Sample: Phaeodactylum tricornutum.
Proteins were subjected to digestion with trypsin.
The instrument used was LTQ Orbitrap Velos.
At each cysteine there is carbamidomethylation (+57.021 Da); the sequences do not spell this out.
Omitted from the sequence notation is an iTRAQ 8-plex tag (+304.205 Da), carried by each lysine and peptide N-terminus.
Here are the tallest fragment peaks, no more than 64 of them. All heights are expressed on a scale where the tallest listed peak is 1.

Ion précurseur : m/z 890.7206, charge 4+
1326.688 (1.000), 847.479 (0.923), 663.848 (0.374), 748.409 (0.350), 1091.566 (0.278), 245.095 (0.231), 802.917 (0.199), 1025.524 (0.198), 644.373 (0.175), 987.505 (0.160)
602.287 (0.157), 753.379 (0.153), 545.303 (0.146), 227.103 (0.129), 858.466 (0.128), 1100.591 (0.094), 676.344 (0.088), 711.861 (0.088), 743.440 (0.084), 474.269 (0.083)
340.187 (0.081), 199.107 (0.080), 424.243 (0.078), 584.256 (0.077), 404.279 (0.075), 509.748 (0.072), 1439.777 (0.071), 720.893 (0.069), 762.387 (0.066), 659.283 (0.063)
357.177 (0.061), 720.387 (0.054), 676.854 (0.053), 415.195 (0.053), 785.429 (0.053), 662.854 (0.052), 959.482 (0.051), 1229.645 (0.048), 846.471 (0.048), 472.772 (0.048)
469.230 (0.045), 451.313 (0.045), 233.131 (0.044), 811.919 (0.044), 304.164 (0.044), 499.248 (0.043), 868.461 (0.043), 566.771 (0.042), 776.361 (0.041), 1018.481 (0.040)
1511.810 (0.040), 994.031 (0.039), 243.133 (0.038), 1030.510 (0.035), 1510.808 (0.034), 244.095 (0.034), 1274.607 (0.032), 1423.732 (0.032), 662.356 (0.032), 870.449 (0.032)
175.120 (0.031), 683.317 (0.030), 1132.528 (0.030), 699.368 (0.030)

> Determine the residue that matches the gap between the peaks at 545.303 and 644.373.
The peaks are 99.070 apart, matching valine (V) with residue mass 99.068.

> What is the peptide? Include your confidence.
VTGADVPM(ox)PYATVLENAALPQ(deam)LEDVVAAVER
Posterior probability: 0.95

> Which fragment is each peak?
y1 (175.120), int(PQ(deam)-28) (199.107), int(PQ(deam)) (227.103), int(LE) (243.133), int(PM(ox)) (245.095), y2 (304.164), int(LPQ(deam)) (340.187), int(LEN) (357.177), b1 (404.279), int(PQ(deam)LE) (469.230), y4 (474.269), y5 (545.303), int(PQ(deam)LED) (584.256), y6 (644.373), y12^2+ (663.848), y13^2+ (720.387), y13^2+ 13C (720.893), y7 (743.440), b5 (748.409), b6 (847.479), y8 (858.466), y9 (987.505), b8 (1091.566), y10 (1100.591), y11 (1229.645), y12 (1326.688), y13 (1439.777), y14 (1510.808), y14 13C (1511.810)

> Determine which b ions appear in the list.
b1, b5, b6 and b8.

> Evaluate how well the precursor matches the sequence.
Calculated m/z 890.7181 implies an error of +2.8 ppm.

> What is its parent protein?
Pyruvate dehydrogenase E1 component subunit beta (PTTT1_LOCUS12162, A0A8J9T1Q3), residues 301 to 331.